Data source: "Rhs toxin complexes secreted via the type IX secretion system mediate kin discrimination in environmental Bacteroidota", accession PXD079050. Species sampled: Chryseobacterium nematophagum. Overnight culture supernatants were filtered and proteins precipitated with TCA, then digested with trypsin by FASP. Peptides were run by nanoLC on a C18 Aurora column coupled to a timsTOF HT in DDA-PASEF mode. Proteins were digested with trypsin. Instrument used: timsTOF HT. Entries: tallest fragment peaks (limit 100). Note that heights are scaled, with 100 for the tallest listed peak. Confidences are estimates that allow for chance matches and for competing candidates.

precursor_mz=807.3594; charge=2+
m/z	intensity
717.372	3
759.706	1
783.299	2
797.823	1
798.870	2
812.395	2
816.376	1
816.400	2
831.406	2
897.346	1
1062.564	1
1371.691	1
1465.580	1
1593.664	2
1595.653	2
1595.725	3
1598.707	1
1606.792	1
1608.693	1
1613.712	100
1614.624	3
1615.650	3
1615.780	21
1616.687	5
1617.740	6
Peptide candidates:
1. (pyro)-QGGGSGGGNQNPADMRK - low, 60%
Measured neutral mass: 1612.704 Da
Peak identities: 1613.71 (p) | 717.37 (y6) | 831.41 (y7) | 783.30 (b10) | 897.35 (b11)